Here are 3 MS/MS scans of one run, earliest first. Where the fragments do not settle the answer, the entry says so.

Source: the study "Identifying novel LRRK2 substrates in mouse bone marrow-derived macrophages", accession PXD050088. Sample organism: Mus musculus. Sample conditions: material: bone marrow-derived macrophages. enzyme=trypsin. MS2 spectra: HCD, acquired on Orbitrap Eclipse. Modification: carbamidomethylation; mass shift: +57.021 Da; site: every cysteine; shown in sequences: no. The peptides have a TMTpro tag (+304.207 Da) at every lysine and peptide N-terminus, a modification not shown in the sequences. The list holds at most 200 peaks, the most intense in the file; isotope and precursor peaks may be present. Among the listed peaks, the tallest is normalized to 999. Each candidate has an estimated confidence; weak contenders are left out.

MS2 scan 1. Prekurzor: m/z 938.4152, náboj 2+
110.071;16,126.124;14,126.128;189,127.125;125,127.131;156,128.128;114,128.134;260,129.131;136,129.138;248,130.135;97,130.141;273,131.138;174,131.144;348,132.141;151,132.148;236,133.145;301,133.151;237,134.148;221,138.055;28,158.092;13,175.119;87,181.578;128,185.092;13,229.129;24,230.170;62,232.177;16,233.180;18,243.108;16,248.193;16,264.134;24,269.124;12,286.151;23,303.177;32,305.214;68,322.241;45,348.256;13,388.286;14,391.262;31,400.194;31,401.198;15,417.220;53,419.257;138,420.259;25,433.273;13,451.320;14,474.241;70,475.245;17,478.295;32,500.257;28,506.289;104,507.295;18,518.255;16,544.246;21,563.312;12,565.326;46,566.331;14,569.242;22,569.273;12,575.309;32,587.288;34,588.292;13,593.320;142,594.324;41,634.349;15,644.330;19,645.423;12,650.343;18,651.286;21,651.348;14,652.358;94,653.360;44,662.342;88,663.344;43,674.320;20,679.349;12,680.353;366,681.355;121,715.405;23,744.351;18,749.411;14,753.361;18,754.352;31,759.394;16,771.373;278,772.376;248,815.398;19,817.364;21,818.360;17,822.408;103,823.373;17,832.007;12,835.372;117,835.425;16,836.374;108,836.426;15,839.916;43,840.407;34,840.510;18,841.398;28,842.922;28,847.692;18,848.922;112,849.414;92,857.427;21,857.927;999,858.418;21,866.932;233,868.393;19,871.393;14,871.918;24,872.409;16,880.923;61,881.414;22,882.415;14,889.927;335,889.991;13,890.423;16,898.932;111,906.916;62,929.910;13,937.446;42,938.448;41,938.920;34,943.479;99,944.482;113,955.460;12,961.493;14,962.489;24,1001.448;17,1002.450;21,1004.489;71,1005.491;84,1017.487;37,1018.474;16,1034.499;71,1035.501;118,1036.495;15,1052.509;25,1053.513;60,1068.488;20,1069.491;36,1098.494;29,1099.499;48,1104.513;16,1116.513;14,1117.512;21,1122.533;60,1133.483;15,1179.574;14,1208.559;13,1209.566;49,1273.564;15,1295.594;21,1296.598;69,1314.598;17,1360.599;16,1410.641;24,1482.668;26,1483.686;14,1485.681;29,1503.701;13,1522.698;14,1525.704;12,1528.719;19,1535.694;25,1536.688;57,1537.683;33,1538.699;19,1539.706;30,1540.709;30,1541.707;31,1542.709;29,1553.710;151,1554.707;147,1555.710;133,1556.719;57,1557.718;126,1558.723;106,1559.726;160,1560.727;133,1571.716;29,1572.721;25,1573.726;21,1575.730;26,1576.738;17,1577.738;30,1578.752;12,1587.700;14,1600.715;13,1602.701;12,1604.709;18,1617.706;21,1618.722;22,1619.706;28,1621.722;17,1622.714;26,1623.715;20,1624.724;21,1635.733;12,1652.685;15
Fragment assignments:
mz,ion
680.35,b4
131.14,reporter ion
133.15,reporter ion
771.37,y7-CH4SO
130.14,reporter ion
128.13,reporter ion
129.14,reporter ion
772.38,y7-CH4SO iso1
133.15,reporter ion
132.15,reporter ion
134.15,reporter ion
126.13,reporter ion
131.14,reporter ion
127.13,reporter ion
132.14,reporter ion
593.32,b3
419.26,b1
129.13,reporter ion
127.13,reporter ion
681.36,b4 iso1
835.37,y7
128.13,reporter ion
944.48,b7-H3PO4 iso1
836.37,y7 iso1
506.29,b2
943.48,b7-H3PO4
130.14,reporter ion
652.36,a4
662.34,b4-H2O
175.12,y1
305.21,tag ion
417.22,y3
565.33,a3
653.36,a4 iso1
663.34,b4-H2O iso1
594.32,b3 iso1
587.29,y5-CH4SO
303.18,y2
575.31,b3-H2O
478.30,a2
400.19,y3-NH3
391.26,a1
1098.49,y10-H3PO4
500.26,y4-CH4SO
420.26,b1 iso1
286.15,y2-NH3
1002.45,y9-H3PO4 iso1
651.29,y5
817.36,y7-H2O
857.43,b6-NH3
674.32,y6-CH4SO
507.30,b2 iso1
1001.45,y9-H3PO4
818.36,y7-H2O iso1
759.39,b5-H2O
401.20,y3-NH3 iso1
126.12,reporter ion
566.33,a3 iso1
588.29,y5-CH4SO iso1
158.09,y1-NH3
Match: NSSSPPS(+79.97)PSSM(+15.99)NQR (98%)

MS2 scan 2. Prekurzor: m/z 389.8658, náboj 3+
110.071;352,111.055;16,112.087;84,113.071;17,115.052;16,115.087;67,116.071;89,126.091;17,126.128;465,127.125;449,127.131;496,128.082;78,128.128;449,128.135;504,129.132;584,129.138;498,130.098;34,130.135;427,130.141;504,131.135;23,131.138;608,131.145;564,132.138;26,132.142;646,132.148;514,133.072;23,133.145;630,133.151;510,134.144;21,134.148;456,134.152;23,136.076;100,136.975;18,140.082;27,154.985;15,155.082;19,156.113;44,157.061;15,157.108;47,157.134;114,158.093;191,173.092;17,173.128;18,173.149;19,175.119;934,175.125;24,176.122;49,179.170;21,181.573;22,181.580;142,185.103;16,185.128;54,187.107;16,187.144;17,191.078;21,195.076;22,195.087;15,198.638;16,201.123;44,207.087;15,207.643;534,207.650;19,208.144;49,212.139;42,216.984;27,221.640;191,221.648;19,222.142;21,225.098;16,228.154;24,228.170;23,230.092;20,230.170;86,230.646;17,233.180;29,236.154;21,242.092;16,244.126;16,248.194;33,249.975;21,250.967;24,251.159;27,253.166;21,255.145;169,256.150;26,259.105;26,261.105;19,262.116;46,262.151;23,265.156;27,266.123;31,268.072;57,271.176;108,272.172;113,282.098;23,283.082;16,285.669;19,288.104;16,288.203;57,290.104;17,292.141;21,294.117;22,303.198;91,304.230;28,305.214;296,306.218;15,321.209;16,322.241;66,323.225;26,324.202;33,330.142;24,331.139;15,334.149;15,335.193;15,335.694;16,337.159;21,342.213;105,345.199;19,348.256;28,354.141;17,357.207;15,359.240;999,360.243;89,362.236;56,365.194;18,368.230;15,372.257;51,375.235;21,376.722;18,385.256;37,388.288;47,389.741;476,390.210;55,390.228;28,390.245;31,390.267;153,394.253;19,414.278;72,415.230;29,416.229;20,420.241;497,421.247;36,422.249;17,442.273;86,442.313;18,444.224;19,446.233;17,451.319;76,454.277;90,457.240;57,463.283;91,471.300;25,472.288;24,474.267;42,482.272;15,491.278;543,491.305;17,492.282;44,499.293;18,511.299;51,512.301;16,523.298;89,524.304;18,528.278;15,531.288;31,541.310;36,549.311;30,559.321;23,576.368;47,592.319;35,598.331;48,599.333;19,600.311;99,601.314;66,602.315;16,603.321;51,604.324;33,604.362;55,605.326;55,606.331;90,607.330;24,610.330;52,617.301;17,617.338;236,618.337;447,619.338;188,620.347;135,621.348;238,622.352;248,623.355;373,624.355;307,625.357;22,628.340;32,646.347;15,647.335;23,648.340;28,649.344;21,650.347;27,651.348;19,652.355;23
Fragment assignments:
mz,ion
175.12,y1
132.14,reporter ion
133.15,reporter ion
131.14,reporter ion
129.13,reporter ion
131.15,reporter ion
132.15,reporter ion
133.15,reporter ion
128.14,reporter ion
130.14,reporter ion
129.14,reporter ion
127.13,reporter ion
126.13,reporter ion
134.15,reporter ion
128.13,reporter ion
127.13,reporter ion
130.14,reporter ion
110.07,imm H
305.21,tag ion
158.09,y1-NH3
221.64,b1²⁺
255.15,y2-NH3
272.17,y2
454.28,y4-H2O
442.27,b1
112.09,imm R-NH3
414.28,a1
511.30,b2-H3PO4
176.12,y1 iso1
598.33,b3-H3PO4
157.11,y1-H2O
385.26,y3
541.31,y5-H2O
628.34,y6-H3PO4
132.14,reporter ion
256.15,y2-NH3 iso1
472.29,y4
134.15,reporter ion
559.32,y5
131.14,reporter ion
134.14,reporter ion
222.14,b1²⁺ iso1
599.33,b3-H3PO4 iso1
512.30,b2-H3PO4 iso1
306.22,tag ion iso1
357.21,precursor-H3PO4³⁺
368.23,y3-NH3
Match: HS(+79.97)SSLPR (75%); alternatively HSS(+79.97)SLPR (25%)
The doubt is over which residue is modified.

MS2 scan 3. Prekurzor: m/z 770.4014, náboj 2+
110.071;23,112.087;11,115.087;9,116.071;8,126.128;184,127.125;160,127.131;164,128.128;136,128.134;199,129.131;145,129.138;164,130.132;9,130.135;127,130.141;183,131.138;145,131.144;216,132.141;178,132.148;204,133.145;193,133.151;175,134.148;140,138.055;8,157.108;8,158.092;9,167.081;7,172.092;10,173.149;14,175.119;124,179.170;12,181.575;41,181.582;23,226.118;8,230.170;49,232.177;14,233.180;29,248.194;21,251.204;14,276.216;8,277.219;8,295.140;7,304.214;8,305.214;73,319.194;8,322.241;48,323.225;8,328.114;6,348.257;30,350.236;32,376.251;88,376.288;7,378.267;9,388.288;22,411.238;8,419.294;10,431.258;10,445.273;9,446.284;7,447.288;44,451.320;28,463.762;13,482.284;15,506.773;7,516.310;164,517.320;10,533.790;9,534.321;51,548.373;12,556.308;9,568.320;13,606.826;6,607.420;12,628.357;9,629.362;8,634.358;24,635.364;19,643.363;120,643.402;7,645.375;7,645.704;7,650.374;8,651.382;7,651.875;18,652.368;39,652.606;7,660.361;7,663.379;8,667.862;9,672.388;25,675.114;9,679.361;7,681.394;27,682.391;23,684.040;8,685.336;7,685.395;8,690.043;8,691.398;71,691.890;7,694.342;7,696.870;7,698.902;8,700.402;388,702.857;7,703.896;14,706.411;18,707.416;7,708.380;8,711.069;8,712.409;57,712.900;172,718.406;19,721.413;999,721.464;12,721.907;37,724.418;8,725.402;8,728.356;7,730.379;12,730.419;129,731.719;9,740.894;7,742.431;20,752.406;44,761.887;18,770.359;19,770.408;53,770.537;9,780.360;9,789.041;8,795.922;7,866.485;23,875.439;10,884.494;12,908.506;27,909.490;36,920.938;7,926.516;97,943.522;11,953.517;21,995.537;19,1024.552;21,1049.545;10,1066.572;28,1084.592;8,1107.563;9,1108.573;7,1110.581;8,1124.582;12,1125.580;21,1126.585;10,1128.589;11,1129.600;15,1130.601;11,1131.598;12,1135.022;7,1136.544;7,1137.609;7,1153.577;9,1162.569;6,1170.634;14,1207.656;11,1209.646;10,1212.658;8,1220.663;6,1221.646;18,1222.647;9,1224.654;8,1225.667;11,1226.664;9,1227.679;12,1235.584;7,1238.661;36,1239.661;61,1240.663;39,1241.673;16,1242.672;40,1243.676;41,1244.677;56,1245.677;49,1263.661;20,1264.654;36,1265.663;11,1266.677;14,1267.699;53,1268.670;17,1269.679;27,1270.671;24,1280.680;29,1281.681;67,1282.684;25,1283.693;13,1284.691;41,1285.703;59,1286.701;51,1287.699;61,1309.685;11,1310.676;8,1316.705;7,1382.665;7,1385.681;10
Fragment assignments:
mz,ion
721.41,precursor-H3PO4²⁺
131.14,reporter ion
132.15,reporter ion
128.13,reporter ion
133.15,reporter ion
126.13,reporter ion
130.14,reporter ion
132.14,reporter ion
133.15,reporter ion
127.13,reporter ion
129.14,reporter ion
516.31,b3-H3PO4
127.13,reporter ion
131.14,reporter ion
129.13,reporter ion
134.15,reporter ion
128.13,reporter ion
130.14,reporter ion
175.12,y1
926.52,y8
376.25,b1
305.21,tag ion
1267.70,b10-H3PO4
447.29,b2
909.49,y8-NH3
348.26,a1
1066.57,y10-H3PO4
908.51,y8-H2O
634.36,b10-H3PO4²⁺
742.43,y6
995.54,y9-H3PO4
761.89,precursor-NH3²⁺
568.32,internal-PQSVR
463.76,y8²⁺
112.09,imm R-NH3
419.29,a2
517.32,y4
780.36,b5-H2O
628.36,y5-NH3
533.79,y10-H3PO4²⁺
130.13,reporter ion
158.09,y1-NH3
226.12,internal-PQ
724.42,y6-H2O
157.11,y1-H2O
725.40,y6-NH3
645.38,y5
Match: AAS(+79.97)PSPQSVRR (75%); alternatively AASPSPQS(+79.97)VRR (20%)
The doubt is over which residue is modified.